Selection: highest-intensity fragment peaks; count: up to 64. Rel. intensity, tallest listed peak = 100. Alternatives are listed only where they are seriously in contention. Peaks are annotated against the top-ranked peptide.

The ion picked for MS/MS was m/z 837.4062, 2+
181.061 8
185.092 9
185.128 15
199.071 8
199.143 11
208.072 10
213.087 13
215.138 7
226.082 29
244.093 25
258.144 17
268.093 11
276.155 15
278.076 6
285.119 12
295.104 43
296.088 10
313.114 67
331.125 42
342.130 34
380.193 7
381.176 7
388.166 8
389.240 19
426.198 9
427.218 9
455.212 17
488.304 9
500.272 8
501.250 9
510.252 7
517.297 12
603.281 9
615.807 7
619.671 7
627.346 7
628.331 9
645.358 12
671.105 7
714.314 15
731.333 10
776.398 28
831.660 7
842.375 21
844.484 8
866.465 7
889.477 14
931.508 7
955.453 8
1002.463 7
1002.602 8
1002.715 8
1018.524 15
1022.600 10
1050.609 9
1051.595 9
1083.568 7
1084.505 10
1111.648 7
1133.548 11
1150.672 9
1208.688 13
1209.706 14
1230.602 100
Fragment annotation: [(185.092, "PD-CO internal"), (213.087, "PD internal"), (226.082, "b2-H2O+"), (244.093, "b2+"), (258.144, "y2-H2O+"), (276.155, "y2+"), (313.114, "b3-H2O+"), (331.125, "b3+"), (342.130, "PDE internal"), (388.166, "MQQ internal"), (389.240, "y3+"), (426.198, "b4-H2O+"), (455.212, "LPDE internal"), (500.272, "y4-NH3+"), (501.250, "y8-NH3++"), (517.297, "y4+"), (615.807, "y10++"), (627.346, "y5-H2O+"), (628.331, "y5-NH3+"), (645.358, "y5+"), (714.314, "PDEIMQ internal"), (776.398, "y6+"), (889.477, "y7+"), (1018.524, "y8+"), (1133.548, "y9+"), (1230.602, "y10+")]
Best hit: ENSLPDEIMQQIEK
Estimated confidence: 0.99
Mods: none | Molecular formula: C70H116N18O27S | Calculated monoisotopic mass: 1672.7978 Da | Error: +0.0 ppm | Cleavages seen: 11 of 13 | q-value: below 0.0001 | Measured neutral mass: 1672.798 Da | Order taken from the database: E1-N2, E13-K14

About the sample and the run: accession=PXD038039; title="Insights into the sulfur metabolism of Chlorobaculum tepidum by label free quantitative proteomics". The biological material was derived from Chlorobaculum tepidum TLS. Recorded for this sample: material: whole cell lysate; time: 40 hours post incubation. Digest: trypsin. MS/MS fragmentation: HCD.